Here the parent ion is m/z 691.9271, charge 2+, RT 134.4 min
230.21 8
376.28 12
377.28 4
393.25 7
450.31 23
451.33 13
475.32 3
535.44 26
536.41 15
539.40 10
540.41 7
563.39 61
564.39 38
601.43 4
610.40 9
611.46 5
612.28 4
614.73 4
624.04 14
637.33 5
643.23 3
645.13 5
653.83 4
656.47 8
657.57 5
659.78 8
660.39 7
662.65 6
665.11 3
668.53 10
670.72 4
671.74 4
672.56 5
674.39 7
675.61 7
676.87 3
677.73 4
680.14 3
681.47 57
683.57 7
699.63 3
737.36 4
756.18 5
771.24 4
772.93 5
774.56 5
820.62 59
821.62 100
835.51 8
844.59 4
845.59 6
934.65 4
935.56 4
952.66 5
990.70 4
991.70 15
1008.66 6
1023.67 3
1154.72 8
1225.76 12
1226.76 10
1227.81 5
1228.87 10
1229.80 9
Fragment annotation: 376.28: y1, 539.40: y2, 610.40: y3, 820.62: y5, 990.70: y7, 393.25: b1, 450.31: b2, 563.39: b3, 660.39: b4, 844.59: b6, 535.44: a3, 377.28: y1 M+1
Peptide matches:
  [+229.1629]-YGIPLAYK[+229.1629] (0.99)
Mods: a TMT 6/10/11-plex tag on the N-terminus and a TMT 6/10/11-plex tag on K8
Chemical formula: C62[13C]8H109N11[15N]2O15
Calculated mass: 1381.8375 Da
Precursor mass error: +1.5 ppm
Share of listed intensity explained: 31%
Protein: Serine/threonine-protein kinase Nek1 (NEK1, Q96PY6)
Species: Homo sapiens
Neutral mass: 1381.840 Da
Residues the ladder does not order: none

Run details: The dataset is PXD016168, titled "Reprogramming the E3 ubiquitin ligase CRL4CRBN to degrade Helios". Taxon: Homo sapiens. Experimental condition: run type: fraction series; strain: Jurkat; material: cells; health: T-cell acute lymphoblastic leukemia cell line; time: 4 hours; tmt channels: vehicle (DMSO) x3, ALV1 1 µM, ALV2 1 µM; fraction: 21. Proteins were proteolysed with trypsin. Data were collected with CID fragmentation on Orbitrap Fusion Lumos. MS2 resolution: low (0.5 m/z tolerance).